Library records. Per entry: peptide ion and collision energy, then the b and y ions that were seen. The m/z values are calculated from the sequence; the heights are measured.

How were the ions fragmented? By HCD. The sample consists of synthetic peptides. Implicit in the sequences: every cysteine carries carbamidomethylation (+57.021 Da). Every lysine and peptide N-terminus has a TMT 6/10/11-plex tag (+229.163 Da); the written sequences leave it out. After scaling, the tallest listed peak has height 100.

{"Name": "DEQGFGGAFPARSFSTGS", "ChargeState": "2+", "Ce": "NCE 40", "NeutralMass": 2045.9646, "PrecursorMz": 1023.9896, "peak_list": [[106.05,1,"y1"],[163.07,3,"y2"],[264.12,4,"y3"],[345.20,100,"b1"],[351.15,1,"y4"],[474.24,54,"b2"],[602.30,30,"b3"],[659.32,27,"b4"],[731.87,5,"b12 2+"],[741.35,5,"y7"],[775.38,2,"b13 2+"],[787.37,1,"y16 2+"],[806.39,12,"b5"],[812.39,2,"y8"],[848.92,1,"b14 2+"],[863.41,9,"b6"],[892.43,7,"b15 2+"],[909.44,16,"y9"],[920.43,27,"b7"],[971.47,3,"b17 2+"],[991.47,38,"b8"],[1056.51,6,"y10"],[1127.55,2,"y11"],[1138.54,21,"b9"],[1184.57,3,"y12"],[1241.59,10,"y13"],[1306.63,2,"b11"],[1388.66,3,"y14"],[1445.68,9,"y15"],[1573.74,5,"y16"],[1702.78,9,"y17"]]}

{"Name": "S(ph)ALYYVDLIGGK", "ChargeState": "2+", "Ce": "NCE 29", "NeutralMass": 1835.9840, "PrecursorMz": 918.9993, "peak_list": [[376.28,16,"y1"],[397.17,41,"b1"],[433.30,26,"y2"],[468.21,11,"b2"],[490.32,100,"y3"],[581.29,46,"b3"],[603.40,29,"y4"],[716.49,86,"y5"],[744.35,50,"b4"],[831.51,56,"y6"],[907.42,32,"b5"],[930.58,46,"y7"],[1006.48,25,"b6"],[1093.65,60,"y8"],[1121.51,34,"b7"],[1234.60,14,"b8"],[1256.71,55,"y9"],[1347.68,24,"b9"],[1369.79,21,"y10"],[1404.70,4,"b10"],[1440.83,32,"y11"]]}

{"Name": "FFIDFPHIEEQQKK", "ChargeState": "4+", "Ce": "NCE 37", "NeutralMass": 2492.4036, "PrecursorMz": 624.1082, "peak_list": [[367.27,1,"y2 2+"],[376.28,3,"y1"],[377.24,4,"b1"],[431.30,3,"y3 2+"],[495.33,6,"y4 2+"],[499.96,20,"y8 3+"],[524.31,8,"b2"],[532.32,15,"y9 3+"],[559.85,12,"y5 2+"],[567.30,12,"b7 2+"],[581.34,9,"y10 3+"],[624.37,100,"y6 2+"],[637.39,4,"b3"],[680.91,49,"y7 2+"],[688.37,2,"b9 2+"],[706.40,1,"y13 3+"],[706.72,1,"b13 3+"],[749.44,23,"y8 2+"],[752.42,60,"b4"],[752.89,1,"b10 2+"],[797.97,11,"y9 2+"],[871.50,5,"y10 2+"],[899.49,31,"b5"],[929.02,2,"y11 2+"],[985.56,1,"y12 2+"],[996.54,1,"b6"],[1133.60,1,"b7"],[1247.74,1,"y6"]]}

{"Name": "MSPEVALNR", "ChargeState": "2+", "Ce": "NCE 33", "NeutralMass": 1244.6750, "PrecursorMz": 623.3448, "peak_list": [[175.12,69,"y1"],[289.16,9,"y2"],[361.21,72,"b1"],[402.25,6,"y3"],[448.24,68,"b2"],[473.28,14,"y4"],[572.35,53,"y5"],[674.34,91,"b4"],[701.39,4,"y6"],[773.41,63,"b5"],[798.45,80,"y7"],[844.44,100,"b6"],[885.48,99,"y8"],[957.53,39,"b7"],[1071.57,42,"b8"]]}

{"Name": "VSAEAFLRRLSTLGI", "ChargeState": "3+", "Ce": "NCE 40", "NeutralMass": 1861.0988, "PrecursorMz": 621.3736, "peak_list": [[132.10,29,"y1"],[189.12,55,"y2"],[302.21,3,"y3"],[329.24,29,"b1"],[416.27,17,"b2"],[458.29,5,"y8 2+"],[487.31,45,"b3"],[552.32,10,"b8 2+"],[588.37,25,"y10 2+"],[616.35,100,"b4"],[623.89,53,"y11 2+"],[687.39,54,"b5"],[723.92,6,"y13 2+"],[767.44,27,"y14 2+"],[834.46,17,"b6"],[947.54,5,"b7"]]}

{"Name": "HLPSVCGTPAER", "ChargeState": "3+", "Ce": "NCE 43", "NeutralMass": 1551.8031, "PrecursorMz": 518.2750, "peak_list": [[175.12,29,"y1"],[184.12,2,"b1 2+"],[236.63,7,"y4 2+"],[240.66,5,"b2 2+"],[289.19,6,"b3 2+"],[304.16,4,"y2"],[332.70,12,"b4 2+"],[367.23,100,"b1"],[375.20,8,"y3"],[472.25,39,"y4"],[480.31,93,"b2"],[573.30,5,"y5"],[577.37,2,"b3"],[630.32,25,"y6"],[664.40,17,"b4"],[763.47,3,"b5"],[790.35,26,"y7"],[889.42,4,"y8"],[976.45,4,"y9"]]}

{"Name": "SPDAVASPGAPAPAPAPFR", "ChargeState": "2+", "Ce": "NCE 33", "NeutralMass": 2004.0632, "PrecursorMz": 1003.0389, "peak_list": [[175.12,12,"y1"],[317.20,99,"b1"],[419.24,10,"y3"],[490.28,1,"y4"],[529.28,100,"b3"],[574.81,2,"y12 2+"],[587.33,16,"y5"],[600.32,43,"b4"],[658.37,3,"y6"],[699.39,44,"b5"],[755.42,13,"y7"],[770.42,32,"b6"],[844.94,5,"y18 2+"],[857.46,40,"b7"],[923.51,31,"y9"],[1011.53,5,"b9"],[1051.57,7,"y11"],[1082.57,17,"b10"],[1148.62,55,"y12"],[1235.65,22,"y13"],[1250.66,8,"b12"],[1306.69,35,"y14"],[1405.76,8,"y15"],[1418.75,3,"b14"],[1476.80,26,"y16"],[1591.82,2,"y17"],[1688.88,20,"y18"]]}

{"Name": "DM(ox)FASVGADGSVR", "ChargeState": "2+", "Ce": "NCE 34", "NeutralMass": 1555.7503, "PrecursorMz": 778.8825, "peak_list": [[175.12,27,"y1"],[274.19,4,"y2"],[345.20,31,"b1"],[361.22,1,"y3"],[418.24,100,"y4"],[492.23,4,"b2"],[533.27,3,"y5"],[604.30,2,"y6"],[639.30,5,"b3"],[661.33,9,"y7"],[710.34,5,"b4"],[760.39,8,"y8"],[797.37,6,"b5"],[847.43,9,"y9"],[896.44,3,"b6"],[918.46,8,"y10"],[953.46,2,"b7"],[1024.50,1,"b8"],[1065.53,7,"y11"],[1139.52,6,"b9"],[1212.57,2,"y12"]]}

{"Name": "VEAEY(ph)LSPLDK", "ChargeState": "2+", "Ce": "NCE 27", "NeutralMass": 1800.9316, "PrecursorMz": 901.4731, "peak_list": [[329.24,33,"b1"],[376.28,100,"y1"],[458.28,39,"b2"],[491.30,13,"y2"],[529.32,16,"b3"],[604.39,1,"y3"],[658.36,16,"b4"],[701.44,33,"y4"],[788.47,19,"y5"],[1014.47,13,"b6"],[1101.51,11,"b7"],[1144.59,5,"y7"],[1273.63,3,"y8"],[1311.64,3,"b9"],[1344.66,8,"y9"],[1426.67,18,"b10"],[1473.71,3,"y10"]]}

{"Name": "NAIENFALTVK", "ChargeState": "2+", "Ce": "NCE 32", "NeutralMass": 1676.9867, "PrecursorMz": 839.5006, "peak_list": [[344.21,49,"b1"],[376.28,100,"y1"],[415.25,81,"b2"],[475.34,44,"y2"],[511.32,1,"y7 2+"],[528.33,72,"b3"],[576.39,67,"y3"],[657.38,54,"b4"],[689.48,38,"y4"],[760.51,43,"y5"],[771.42,49,"b5"],[907.58,24,"y6"],[918.49,42,"b6"],[989.53,50,"b7"],[1021.62,37,"y7"],[1102.61,38,"b8"],[1150.67,43,"y8"],[1203.66,22,"b9"],[1263.75,20,"y9"],[1302.73,7,"b10"],[1334.79,15,"y10"]]}

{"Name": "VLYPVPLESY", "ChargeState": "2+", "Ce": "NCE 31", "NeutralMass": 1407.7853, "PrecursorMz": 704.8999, "peak_list": [[182.08,13,"y1"],[269.11,12,"y2"],[329.24,8,"b1"],[398.16,3,"y3"],[442.32,16,"b2"],[605.39,56,"b3"],[608.29,20,"y5"],[702.44,12,"b4"],[801.51,100,"b5"],[1011.64,6,"b7"],[1140.69,5,"b8"]]}

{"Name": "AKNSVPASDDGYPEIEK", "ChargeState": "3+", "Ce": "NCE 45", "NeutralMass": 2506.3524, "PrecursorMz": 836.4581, "peak_list": [[301.21,16,"b1"],[329.74,8,"b2 2+"],[376.28,74,"y1"],[386.76,34,"b3 2+"],[422.75,2,"y5 2+"],[430.27,100,"b4 2+"],[479.81,47,"b5 2+"],[505.32,63,"y2"],[528.33,6,"b6 2+"],[563.85,8,"b7 2+"],[607.37,3,"b8 2+"],[618.40,56,"y3"],[658.47,18,"b2"],[664.88,7,"b9 2+"],[722.40,9,"b10 2+"],[747.45,27,"y4"],[750.91,5,"b11 2+"],[772.51,48,"b3"],[844.50,63,"y5"],[859.54,48,"b4"],[958.61,25,"b5"],[1007.56,2,"y6"],[1055.66,1,"b6"],[1064.58,7,"y7"],[1126.70,2,"b7"],[1179.61,2,"y8"],[1328.76,2,"b9"],[1443.78,2,"b10"],[1500.81,1,"b11"]]}